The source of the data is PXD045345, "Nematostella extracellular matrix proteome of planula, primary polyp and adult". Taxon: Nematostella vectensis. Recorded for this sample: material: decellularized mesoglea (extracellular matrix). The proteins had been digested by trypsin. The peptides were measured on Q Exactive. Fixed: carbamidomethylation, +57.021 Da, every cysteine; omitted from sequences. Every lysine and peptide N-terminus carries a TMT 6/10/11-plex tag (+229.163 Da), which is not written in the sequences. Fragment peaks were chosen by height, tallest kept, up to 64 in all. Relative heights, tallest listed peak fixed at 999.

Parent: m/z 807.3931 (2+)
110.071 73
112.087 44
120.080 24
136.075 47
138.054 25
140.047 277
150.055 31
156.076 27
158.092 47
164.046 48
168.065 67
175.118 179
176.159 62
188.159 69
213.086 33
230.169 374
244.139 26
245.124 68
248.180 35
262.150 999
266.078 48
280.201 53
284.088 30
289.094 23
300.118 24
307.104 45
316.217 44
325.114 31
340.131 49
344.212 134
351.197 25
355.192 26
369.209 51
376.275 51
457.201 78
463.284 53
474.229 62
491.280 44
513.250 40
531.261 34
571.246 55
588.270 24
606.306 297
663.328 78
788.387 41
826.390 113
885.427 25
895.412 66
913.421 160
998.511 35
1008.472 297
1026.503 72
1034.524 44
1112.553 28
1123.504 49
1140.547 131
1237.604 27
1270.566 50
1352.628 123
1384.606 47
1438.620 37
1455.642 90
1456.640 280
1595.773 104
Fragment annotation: y2 = 262.150; whole tag = 230.169; y9 = 1008.472; b3 = 606.306; y1 = 175.118; b6 = 913.421; b1 = 344.212; b8 = 1140.547; b10 = 1352.628; b5 = 826.390; y4-17 = 457.201; b4 = 663.328; b7 = 1026.503; y2-17 = 245.124; b6-18 = 895.412; y4 = 474.229; y5-17 = 571.246; a2 = 463.284; y11 = 1270.566; y10 = 1123.504; y1-17 = 158.092; Y immonium = 136.075; a1 = 316.217; b2 = 491.280; R-17 immonium = 112.087; y7 = 788.387; a7 = 998.511; internal PD = 213.086; a8 = 1112.553; b9 = 1237.604; y2-18 = 244.139; a6 = 885.427; y5 = 588.270; internal PDS = 300.118; F immonium = 120.080
Assignment: NFDGYSINPDSR
ID confidence: confident, 99%
Molecular formula: C67[13C]4H105N18[15N]O24 | Intensity explained: 68% | Bonds covered: 11 of 11 | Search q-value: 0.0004 | From protein: Uncharacterized protein (NEMVEDRAFT_v1g223262, A7T761) | Organism: Nematostella vectensis | Order taken from the database: none